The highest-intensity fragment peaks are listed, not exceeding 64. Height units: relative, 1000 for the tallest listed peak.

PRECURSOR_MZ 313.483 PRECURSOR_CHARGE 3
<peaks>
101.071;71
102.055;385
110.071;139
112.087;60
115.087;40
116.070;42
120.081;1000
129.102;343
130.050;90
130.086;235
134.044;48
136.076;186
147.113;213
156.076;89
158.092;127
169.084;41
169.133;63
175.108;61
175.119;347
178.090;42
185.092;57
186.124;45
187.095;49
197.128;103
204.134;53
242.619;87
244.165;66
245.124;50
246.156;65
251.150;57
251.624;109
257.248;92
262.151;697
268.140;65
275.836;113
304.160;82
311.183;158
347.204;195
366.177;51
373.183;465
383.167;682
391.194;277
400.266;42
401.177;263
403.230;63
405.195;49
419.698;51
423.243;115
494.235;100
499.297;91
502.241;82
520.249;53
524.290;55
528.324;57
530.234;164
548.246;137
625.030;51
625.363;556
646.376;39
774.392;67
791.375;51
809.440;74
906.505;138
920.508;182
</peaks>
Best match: ERDFESR [near certain]
Mods: none
Formula: C38H59N13O15
Theoretical neutral mass: 937.4254 Da
Bond coverage: 5 of 6
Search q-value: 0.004
Order not fixed by the main ion series: R2-D3
Peak identities: 102.055 [a1]; 112.087 [imm R-NH3]; 120.081 [imm F]; 158.092 [y1-NH3]; 175.119 [y1]; 187.095 [y3-H2O^2+]; 245.124 [y2-NH3]; 262.151 [y2]; 268.140 [b2-H2O]; 373.183 [a3]; 383.167 [b3-H2O]; 391.194 [y3]; 401.177 [b3]; 405.195 [y6^2+]; 520.249 [y4-H2O]; 530.234 [b4-H2O]; 548.246 [b4]; 791.375 [y6-H2O]

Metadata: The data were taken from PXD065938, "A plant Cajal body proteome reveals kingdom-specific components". Material from Nicotiana benthamiana was analysed. Sample conditions: material: leaf nuclear fractions and isolated Cajal bodies; extract: fluorescence-activated sorted nuclei and particles, crosslink reversed; method: label-free, Orbitrap Exploris 480, top20 HCD; pooled peak list. Proteins were proteolysed with trypsin. Processing: isotope clusters collapsed and converted to charge 1; other peaks left as measured.